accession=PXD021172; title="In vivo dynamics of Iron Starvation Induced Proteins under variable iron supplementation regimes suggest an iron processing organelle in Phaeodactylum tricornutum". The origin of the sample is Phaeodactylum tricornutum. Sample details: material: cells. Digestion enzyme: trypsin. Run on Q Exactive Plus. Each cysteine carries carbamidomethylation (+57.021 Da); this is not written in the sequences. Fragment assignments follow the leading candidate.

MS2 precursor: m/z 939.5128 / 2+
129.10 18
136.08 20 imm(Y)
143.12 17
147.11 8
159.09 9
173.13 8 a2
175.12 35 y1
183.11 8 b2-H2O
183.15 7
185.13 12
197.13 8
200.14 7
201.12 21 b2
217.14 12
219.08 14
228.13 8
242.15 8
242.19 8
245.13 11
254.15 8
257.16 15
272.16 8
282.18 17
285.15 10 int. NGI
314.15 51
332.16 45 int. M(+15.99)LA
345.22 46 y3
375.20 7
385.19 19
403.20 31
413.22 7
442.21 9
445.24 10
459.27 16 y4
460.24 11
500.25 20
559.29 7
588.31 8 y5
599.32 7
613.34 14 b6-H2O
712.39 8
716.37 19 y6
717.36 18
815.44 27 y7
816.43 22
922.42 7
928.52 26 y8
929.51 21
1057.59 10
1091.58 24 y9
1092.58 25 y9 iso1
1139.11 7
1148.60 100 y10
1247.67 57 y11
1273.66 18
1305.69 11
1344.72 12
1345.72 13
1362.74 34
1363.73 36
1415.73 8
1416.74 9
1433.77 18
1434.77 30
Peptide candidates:
1) ISM(+15.99)LAVVGYLVQENGIR [firm, 99%]
Modified residues: oxidation on M3 | Elemental formula: C83H140N22O25S | Calculated mass: 1877.0081 Da | Mass error: +1.6 ppm | Explained intensity: 44% | Backbone bonds with an ion: 11 of 16 | Neutral mass: 1877.011 Da | Order taken from the database: I1-S2, M3-V6, G15-I16